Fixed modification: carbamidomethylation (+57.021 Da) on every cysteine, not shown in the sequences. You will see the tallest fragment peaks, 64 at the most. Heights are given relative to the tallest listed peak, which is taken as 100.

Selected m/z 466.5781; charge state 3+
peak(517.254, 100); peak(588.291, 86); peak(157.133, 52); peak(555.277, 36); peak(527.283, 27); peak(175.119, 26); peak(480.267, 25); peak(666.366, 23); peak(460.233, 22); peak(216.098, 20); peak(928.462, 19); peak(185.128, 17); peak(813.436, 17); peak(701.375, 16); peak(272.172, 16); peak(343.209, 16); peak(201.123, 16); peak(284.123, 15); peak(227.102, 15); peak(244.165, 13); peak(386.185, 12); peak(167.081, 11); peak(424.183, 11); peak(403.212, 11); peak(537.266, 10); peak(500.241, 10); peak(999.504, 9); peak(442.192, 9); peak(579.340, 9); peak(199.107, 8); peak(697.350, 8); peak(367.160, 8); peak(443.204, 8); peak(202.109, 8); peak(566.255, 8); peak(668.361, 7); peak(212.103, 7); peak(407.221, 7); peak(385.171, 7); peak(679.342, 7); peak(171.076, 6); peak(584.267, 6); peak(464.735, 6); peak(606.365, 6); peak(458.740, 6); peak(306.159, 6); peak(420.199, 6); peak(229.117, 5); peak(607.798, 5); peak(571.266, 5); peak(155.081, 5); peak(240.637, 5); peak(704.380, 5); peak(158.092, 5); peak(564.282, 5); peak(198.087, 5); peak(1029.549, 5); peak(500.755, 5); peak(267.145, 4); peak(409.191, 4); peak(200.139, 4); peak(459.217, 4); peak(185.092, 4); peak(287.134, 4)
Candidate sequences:
* AAPEGTGIIAGGPMR [confident, 99%]
Chemical formula: C59H100N18O19S | Calculated monoisotopic mass: 1396.7133 Da | Error: -0.6 ppm | Matched intensity: 50% | Backbone bonds with an ion: 9 of 14 | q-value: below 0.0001 | Source protein: Small ribosomal subunit protein uS5 (rpsE, Q5LW41) | Species: Ruegeria pomeroyi | Order not fixed by the main ion series: A1-E4, G5-G7
Ions assigned: y1-NH3 at 158.092, y1 at 175.119, GTG-H2O internal at 198.087, y3++ at 202.109, GGP internal at 212.103, GTG internal at 216.098, PEG internal at 284.123, y2 at 306.159, PEGT internal at 385.171, y3-NH3 at 386.185, y3 at 403.212, PEGTG internal at 442.192, y4-NH3 at 443.204, y4 at 460.233, y5 at 517.254, PEGTGI internal at 555.277, b7-H2O at 566.255, y6-NH3 at 571.266, b7 at 584.267, y6 at 588.291, b8-H2O at 679.342, b8 at 697.350, y7 at 701.375, y11 at 1029.549

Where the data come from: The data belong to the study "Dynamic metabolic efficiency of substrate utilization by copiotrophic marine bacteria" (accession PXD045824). Species listed for the study: Alteromonas macleodii and Ruegeria pomeroyi DSS-3. The sample: strain: DSS-3; material: cells; medium: acetate. Digestion enzyme: trypsin. Instrument = Orbitrap Fusion.